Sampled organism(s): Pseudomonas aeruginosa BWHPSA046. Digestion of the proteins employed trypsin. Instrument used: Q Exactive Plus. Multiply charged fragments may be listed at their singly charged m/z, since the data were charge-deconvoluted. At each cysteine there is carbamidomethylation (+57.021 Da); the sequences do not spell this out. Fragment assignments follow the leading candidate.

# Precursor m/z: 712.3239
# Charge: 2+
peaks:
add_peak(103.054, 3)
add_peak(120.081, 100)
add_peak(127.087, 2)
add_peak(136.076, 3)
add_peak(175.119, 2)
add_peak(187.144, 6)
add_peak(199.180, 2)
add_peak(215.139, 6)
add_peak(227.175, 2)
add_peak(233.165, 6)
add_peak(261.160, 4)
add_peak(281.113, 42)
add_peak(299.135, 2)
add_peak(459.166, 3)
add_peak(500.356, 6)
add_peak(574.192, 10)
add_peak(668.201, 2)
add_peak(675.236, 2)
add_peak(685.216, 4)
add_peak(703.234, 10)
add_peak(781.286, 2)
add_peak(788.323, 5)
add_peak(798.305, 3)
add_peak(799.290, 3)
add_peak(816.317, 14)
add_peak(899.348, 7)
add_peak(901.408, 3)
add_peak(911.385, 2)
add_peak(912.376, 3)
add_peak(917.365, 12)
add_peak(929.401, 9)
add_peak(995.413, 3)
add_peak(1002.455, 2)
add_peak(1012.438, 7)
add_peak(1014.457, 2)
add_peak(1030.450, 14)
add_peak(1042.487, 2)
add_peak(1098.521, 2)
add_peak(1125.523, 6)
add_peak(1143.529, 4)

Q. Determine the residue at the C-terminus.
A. Aspartate [D].

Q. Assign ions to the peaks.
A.
281.113: y2
911.385: y7
215.139: b2
788.323: b7
917.365: b8
1030.450: b9
1143.529: b10
899.348: b8-H2O
1012.438: b9-H2O
1125.523: b10-H2O
187.144: a2
1002.455: a9
199.180: int. LL-CO
227.175: int. LL
233.165: int. LF-CO
261.160: int. LF
299.135: int. PSN
459.166: int. PSNC
574.192: int. PSNCD
703.234: int. PSNCDE
120.081: immonium F

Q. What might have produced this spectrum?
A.
#1 LTPSNCDELLFD (99%)

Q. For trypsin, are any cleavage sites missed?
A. Zero missed sites.

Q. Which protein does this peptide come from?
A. Arginine deiminase (arcA, P13981), residues 32 to 43.

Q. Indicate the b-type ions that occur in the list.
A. b2, b7, b8, b9 and b10.

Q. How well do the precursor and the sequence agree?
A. Compared with the calculated m/z (712.3241), the error amounts to -0.3 ppm.